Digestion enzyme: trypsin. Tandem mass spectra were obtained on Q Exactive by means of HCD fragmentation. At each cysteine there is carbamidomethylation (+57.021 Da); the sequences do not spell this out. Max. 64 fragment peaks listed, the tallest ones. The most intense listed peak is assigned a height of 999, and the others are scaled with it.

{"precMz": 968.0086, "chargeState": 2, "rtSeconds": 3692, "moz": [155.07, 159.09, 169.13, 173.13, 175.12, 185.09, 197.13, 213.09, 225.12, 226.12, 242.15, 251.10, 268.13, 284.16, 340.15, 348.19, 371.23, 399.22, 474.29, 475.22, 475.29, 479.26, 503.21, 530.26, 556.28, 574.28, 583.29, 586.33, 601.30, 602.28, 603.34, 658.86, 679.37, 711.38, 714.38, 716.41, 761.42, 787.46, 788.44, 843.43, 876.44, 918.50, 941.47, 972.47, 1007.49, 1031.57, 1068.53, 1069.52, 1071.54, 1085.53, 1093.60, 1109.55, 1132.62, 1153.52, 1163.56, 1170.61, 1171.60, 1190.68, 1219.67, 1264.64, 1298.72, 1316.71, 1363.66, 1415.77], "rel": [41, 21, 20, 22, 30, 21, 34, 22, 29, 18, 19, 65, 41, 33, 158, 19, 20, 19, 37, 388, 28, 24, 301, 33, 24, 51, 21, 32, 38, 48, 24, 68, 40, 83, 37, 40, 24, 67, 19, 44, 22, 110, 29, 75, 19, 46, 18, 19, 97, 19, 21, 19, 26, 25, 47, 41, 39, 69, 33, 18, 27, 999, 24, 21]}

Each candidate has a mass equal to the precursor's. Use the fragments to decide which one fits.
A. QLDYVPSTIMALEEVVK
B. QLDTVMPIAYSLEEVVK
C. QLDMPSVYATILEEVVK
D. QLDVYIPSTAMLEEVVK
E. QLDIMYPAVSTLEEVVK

Best fit: A
Matched b and y ion counts: 12 for A, 4 for B, 4 for C, 7 for D and 6 for E.

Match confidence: firm
What each peak is:
- y12, 1316.71
- DYVP internal, 475.22
- b4-NH3, 503.21
- b3-NH3, 340.15
- y8, 918.50
- y12^2+, 658.86
- y7, 787.46
- b5-NH3, 602.28
- y9, 1031.57
- y6, 716.41
- b5-H2O, 601.30
- y4, 474.29
- VP internal, 197.13
- y11, 1219.67
- VPS internal, 284.16
- b2-NH3, 225.12
- y12-H2O, 1298.72
- y10, 1132.62
- y5, 603.34
- PS internal, 185.09
- y13, 1415.77
- VP-CO internal, 169.13
- b2, 242.15
- PSTI internal, 399.22